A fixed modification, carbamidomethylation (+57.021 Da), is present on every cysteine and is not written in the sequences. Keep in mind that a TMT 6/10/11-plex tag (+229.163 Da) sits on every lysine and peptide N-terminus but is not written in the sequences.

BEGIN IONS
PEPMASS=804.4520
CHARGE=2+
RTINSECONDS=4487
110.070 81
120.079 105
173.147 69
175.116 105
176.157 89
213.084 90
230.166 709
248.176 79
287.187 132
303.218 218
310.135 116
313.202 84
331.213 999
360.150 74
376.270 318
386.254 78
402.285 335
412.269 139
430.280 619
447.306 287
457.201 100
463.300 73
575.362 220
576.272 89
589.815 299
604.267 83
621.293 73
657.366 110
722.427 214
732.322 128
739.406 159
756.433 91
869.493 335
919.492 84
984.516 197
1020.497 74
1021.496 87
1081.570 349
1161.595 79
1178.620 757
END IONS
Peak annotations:
376.270 y1+ +K
447.306 y2+ +A
575.362 y3+ +Q
722.427 y4+ +F
869.493 y5+ +F
984.516 y6+ +D
1081.570 y7+ +P
1178.620 y8+ +P
589.815 y8++
331.213 b1+ +T
430.280 b2+ +V
739.406 b5+ +PPD
1161.595 b8+ +FFQ
412.269 b2-H2O+
303.218 a1+
402.285 a2+
213.084 int. PD
310.135 int. PPD
360.150 int. PDF
457.201 int. PPDF
604.267 int. PPDFF
732.322 int. PPDFFQ
120.079 imm(F)
230.166 cleaved tag
Candidate: TVPPDFFQAK
Confidence in the match: 0.99
Modified residues: only the fixed ones | Elemental formula: C71[13C]8H120N14[15N]2O19 | Precursor error: -14.3 ppm | Explained intensity: 83% | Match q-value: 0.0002 | Precursor neutral mass: 1606.889 Da | Residues whose order the peaks leave open: none

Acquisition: The specimen is from Mus musculus. Sample details: run type: fraction series; material: striatum; mixed conditions: vehicle + L-dopa and sitagliptin + L-dopa; fraction: fraction 11. Digestion: trypsin. MS instrument: Orbitrap Exploris 240 | fragmentation: HCD.